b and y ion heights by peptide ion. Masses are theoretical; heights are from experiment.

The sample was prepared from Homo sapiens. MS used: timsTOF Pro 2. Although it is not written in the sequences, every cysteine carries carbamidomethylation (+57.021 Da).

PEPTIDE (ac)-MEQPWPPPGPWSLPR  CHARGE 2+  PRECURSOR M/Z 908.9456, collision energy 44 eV
431.159 : 813 [b3], 472.288 : 557 [y4],
528.212 : 999 [b4], 714.292 : 819 [b5],
755.420 : 579 [y6], 811.344 : 562 [b6],
908.397 : 519 [b7], 909.494 : 420 [y8],
1006.547 : 720 [y9], 1103.600 : 431 [y10],
1386.732 : 568 [y12]

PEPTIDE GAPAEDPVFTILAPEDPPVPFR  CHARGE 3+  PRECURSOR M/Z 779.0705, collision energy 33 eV
356.711 : 838 [y6++], 419.240 : 317 [y3],
426.198 : 650 [b5], 518.309 : 494 [y4],
527.272 : 999 [y9++], 615.361 : 671 [y5],
712.414 : 962 [y6], 726.398 : 432 [y13++],
737.346 : 328 [b8], 827.441 : 692 [y7],
955.507 : 650 [y17++], 985.463 : 453 [b10],
1053.536 : 338 [y9], 1055.546 : 208 [y19++],
1098.547 : 187 [b11], 1124.573 : 479 [y10],
1211.631 : 281 [b12], 1282.668 : 385 [b13]

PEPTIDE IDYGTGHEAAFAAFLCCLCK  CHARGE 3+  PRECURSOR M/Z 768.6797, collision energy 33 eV
307.143 : 345 [y2], 420.228 : 561 [y3],
427.190 : 446 [y6++], 500.724 : 370 [y7++],
571.761 : 487 [y9++], 580.258 : 340 [y4],
617.280 : 293 [b12++], 645.296 : 320 [y10++],
652.799 : 345 [b13++], 726.333 : 307 [b14++],
740.289 : 999 [y5], 744.331 : 233 [b7],
853.373 : 503 [y6], 873.374 : 181 [b8],
877.894 : 340 [y15++], 944.411 : 216 [b9],
1000.441 : 290 [y7], 1015.448 : 101 [b10],
1038.460 : 304 [y18++], 1071.478 : 224 [y8],
1095.974 : 161 [y19++], 1142.516 : 118 [y9],
1162.516 : 298 [b11], 1233.553 : 337 [b12],
1289.584 : 159 [y10], 1304.591 : 211 [b13]

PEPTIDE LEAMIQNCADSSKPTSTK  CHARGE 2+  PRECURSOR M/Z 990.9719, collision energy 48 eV
314.171 : 434 [b3], 335.193 : 643 [y3],
445.212 : 844 [b4], 533.293 : 775 [y5],
558.296 : 674 [b5], 661.388 : 999 [y6],
748.420 : 519 [y7], 835.452 : 581 [y8],
1021.516 : 418 [y10], 1181.547 : 604 [y11],
1423.648 : 333 [y13]

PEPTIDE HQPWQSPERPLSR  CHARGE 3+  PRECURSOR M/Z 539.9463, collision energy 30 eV
266.125 : 165 [b2], 472.288 : 135 [y4],
535.291 : 202 [y9++], 628.331 : 105 [y10++],
628.389 : 94 [y5], 676.857 : 999 [y11++],
678.844 : 79 [b11++], 740.886 : 153 [y12++],
757.432 : 89 [y6], 854.484 : 105 [y7]

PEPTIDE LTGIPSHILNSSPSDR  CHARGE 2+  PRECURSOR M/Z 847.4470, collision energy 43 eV
385.245 : 991 [b4], 648.295 : 344 [y6],
762.338 : 959 [y7], 819.472 : 471 [b8],
875.422 : 496 [y8], 988.506 : 655 [y9],
1212.597 : 591 [y11], 1309.650 : 999 [y12]

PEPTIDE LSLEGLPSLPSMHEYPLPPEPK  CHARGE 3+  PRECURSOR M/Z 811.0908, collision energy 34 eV
314.207 : 353 [b3], 443.250 : 596 [b4],
470.261 : 999 [y4], 500.271 : 399 [b5],
567.314 : 110 [y5], 613.356 : 495 [b6],
680.398 : 261 [y6], 710.408 : 513 [b7],
761.374 : 435 [y13++], 777.451 : 394 [y7],
817.916 : 541 [y14++], 861.432 : 486 [y15++],
909.958 : 568 [y16++], 940.514 : 344 [y8],
966.500 : 467 [y17++], 995.011 : 202 [y18++],
1059.532 : 683 [y19++], 1069.556 : 614 [y9],
1094.553 : 632 [b20++], 1116.074 : 403 [y20++]

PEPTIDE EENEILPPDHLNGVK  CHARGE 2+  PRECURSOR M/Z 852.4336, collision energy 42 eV
417.246 : 418 [y4], 615.262 : 418 [b5],
667.389 : 425 [y6], 728.346 : 999 [b6],
879.468 : 549 [y8], 976.521 : 69 [y9],
1089.605 : 431 [y10]

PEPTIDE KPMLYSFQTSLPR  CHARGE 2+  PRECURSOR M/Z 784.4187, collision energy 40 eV
357.195 : 943 [b3], 385.256 : 400 [y3],
470.280 : 599 [b4], 472.288 : 735 [y4],
633.343 : 999 [b5], 701.394 : 440 [y6],
848.462 : 855 [y7], 935.495 : 464 [y8],
1098.558 : 440 [y9]

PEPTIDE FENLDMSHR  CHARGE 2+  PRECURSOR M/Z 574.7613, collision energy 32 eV
277.118 : 285 [b2], 312.178 : 151 [y2],
391.161 : 182 [b3], 399.210 : 426 [y3],
504.245 : 311 [b4], 530.250 : 881 [y4],
619.272 : 223 [b5], 645.277 : 999 [y5],
750.313 : 136 [b6], 758.361 : 860 [y6],
872.404 : 552 [y7], 1001.447 : 211 [y8]

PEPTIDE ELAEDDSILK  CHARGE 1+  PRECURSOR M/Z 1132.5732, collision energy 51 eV
673.268 : 847 [b6], 690.367 : 125 [y6],
760.300 : 473 [b7], 819.409 : 642 [y7],
890.447 : 999 [y8]